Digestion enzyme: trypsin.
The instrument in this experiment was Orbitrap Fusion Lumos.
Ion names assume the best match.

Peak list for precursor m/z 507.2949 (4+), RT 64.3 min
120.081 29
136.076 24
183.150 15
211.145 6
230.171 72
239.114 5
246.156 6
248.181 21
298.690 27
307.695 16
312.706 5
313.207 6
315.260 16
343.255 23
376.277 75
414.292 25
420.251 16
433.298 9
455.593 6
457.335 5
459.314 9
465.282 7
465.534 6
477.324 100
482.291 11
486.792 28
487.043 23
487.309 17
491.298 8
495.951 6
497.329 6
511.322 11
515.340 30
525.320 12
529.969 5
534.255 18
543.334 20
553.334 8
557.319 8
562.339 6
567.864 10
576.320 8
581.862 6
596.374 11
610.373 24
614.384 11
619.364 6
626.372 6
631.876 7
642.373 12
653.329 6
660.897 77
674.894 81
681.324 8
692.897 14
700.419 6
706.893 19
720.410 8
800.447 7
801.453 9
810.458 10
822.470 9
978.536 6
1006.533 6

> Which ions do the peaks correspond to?
y1 (376.277) | y2 (477.324) | y3 (614.384) | y3(2+) (307.695) | y5 (800.447) | y8(2+) (562.339) | b1 (343.255) | b2 (414.292) | b3 (543.334) | b8(2+) (557.319) | b10(2+) (642.373) | b11(2+) (706.893) | y2-18 (459.314) | y3-18 (596.374) | y3-18(2+) (298.690) | y8-18(2+) (553.334) | y9-17(2+) (631.876) | b3-18 (525.320) | b4-64 (626.372) | a1 (315.260) | a3 (515.340) | precursor-64(4+) (491.298) | tag ion (230.171)

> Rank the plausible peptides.
(+229.16)-IAEM(+15.99)GRPILGEHTK(+229.16)
Confidence in the match: confident